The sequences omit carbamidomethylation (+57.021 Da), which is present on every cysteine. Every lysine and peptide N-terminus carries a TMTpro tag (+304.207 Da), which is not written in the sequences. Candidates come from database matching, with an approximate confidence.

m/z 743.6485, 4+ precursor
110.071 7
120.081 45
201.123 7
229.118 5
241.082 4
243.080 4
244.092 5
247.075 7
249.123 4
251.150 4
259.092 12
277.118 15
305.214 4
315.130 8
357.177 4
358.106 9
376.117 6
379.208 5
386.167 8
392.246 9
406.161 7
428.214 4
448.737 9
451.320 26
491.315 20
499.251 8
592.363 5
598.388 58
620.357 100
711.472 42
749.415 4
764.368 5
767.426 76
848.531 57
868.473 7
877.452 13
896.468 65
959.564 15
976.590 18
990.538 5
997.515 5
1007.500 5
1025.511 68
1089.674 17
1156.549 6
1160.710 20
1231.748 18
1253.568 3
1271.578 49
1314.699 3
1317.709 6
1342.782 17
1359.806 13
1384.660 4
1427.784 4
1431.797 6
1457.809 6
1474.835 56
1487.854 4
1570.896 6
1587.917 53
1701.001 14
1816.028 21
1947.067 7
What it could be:
* SVEFEEMDILDQAALQHLFK	99%
Error: -0.3 ppm
Matched intensity: 94%
Protein: UDP-glucose 4-epimerase (Gale, P18645)
Location: 59-78
Organism: Rattus norvegicus
Precursor neutral mass: 2970.565 Da
Assigned peaks: 451.320 is y1, 598.388 is y2, 711.472 is y3, 848.531 is y4, 976.590 is y5, 1089.674 is y6, 1160.710 is y7, 1231.748 is y8, 1359.806 is y9, 1474.835 is y10, 1587.917 is y11, 1701.001 is y12, 1816.028 is y13, 1947.067 is y14, 392.246 is b1, 491.315 is b2, 620.357 is b3, 767.426 is b4, 896.468 is b5, 1025.511 is b6, 1156.549 is b7, 1271.578 is b8, 1384.660 is b9, 959.564 is y5-NH3, 1342.782 is y9-NH3, 1457.809 is y10-NH3, 1570.896 is y11-NH3, 749.415 is b4-H2O, 1007.500 is b6-H2O, 1253.568 is b8-H2O, 592.363 is a3, 868.473 is a5, 997.515 is a6, 201.123 is internal VE-CO, 229.118 is internal VE, 241.082 is internal EE-H2O, 244.092 is internal DQ, 247.075 is internal MD, 249.123 is internal EF-CO, 251.150 is internal HL, 259.092 is internal EE, 277.118 is internal EF, 315.130 is internal DQA, 357.177 is internal LDQ, 358.106 is internal EMD-H2O, 376.117 is internal EMD, 379.208 is internal LQH, 386.167 is internal DQAA, 406.161 is internal EFE, 428.214 is internal LDQA, 110.071 is immonium H, 120.081 is immonium F, 305.214 is whole tag

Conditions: Sample organism: Rattus norvegicus. Sample details: material: hippocampus; time: aged (70 weeks old at start); tmt mix: ethanol gavage and water gavage rats; fraction: 2. The digestion used trypsin. The spectra were recorded on Q Exactive HF.